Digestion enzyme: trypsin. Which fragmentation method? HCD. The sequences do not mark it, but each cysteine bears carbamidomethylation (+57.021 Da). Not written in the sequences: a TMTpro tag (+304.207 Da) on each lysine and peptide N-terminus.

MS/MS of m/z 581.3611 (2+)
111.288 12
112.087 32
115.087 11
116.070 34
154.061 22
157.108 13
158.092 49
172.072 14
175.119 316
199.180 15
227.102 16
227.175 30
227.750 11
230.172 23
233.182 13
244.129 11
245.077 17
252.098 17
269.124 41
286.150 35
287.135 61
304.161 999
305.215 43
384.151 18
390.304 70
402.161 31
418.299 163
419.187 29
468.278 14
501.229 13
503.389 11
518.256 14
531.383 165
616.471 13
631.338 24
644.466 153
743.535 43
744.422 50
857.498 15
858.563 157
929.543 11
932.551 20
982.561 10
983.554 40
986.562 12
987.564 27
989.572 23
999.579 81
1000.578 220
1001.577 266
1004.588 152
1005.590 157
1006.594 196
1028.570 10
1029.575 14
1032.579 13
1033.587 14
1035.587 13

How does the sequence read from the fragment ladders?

With m/z 581.3611 and charge 2+, the precursor has a neutral mass of 1160.708 Da.

Series: y; read from: C-terminus; start: water plus a proton (19.018):
y1 175.119: +156.101 = R
y2 304.161: +129.042 = E
y3 419.187: +115.026 = D
y4 518.256: +99.069 = V
y5 631.338: +113.082 = L/I
y6 744.422: +113.084 = L/I
From the last y ion up to MH+: 417.29 = L/I with the terminal +304.21

b ladder as read from the N-terminus, with a proton (1.007) as the base:
b1 418.299: +417.292 = L/I with the terminal +304.21
b2 531.383: +113.084 = L/I
b3 644.466: +113.083 = L/I
b4 743.535: +99.069 = V
b5 858.563: +115.028 = D
Between the last b ion and the whole peptide (MH+ - H2O): 285.14 = tentatively E + R, or V + W, order unknown

Peptide matched to the spectrum: ILLVDER, computed mass 1160.709 Da. The ladders do not distinguish L from I.

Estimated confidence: high, 99%
Explained peaks: 304.161 -> y_2, 175.119 -> y_1, 531.383 -> b_2, 418.299 -> b_1, 858.563 -> b_5, 644.466 -> b_3, 390.304 -> a_1, 287.135 -> y_2-NH3, 744.422 -> y_6, 158.092 -> y_1-NH3, 305.215 -> cleaved tag, 743.535 -> b_4, 286.150 -> y_2-H2O, 112.087 -> R-NH3 immonium, 402.161 -> y_3-NH3, 227.175 -> int. LL, 419.187 -> y_3, 631.338 -> y_5, 245.077 -> int. DE, 199.180 -> int. LL-CO, 518.256 -> y_4, 157.108 -> y_1-H2O, 616.471 -> a_3, 501.229 -> y_4-NH3, 503.389 -> a_2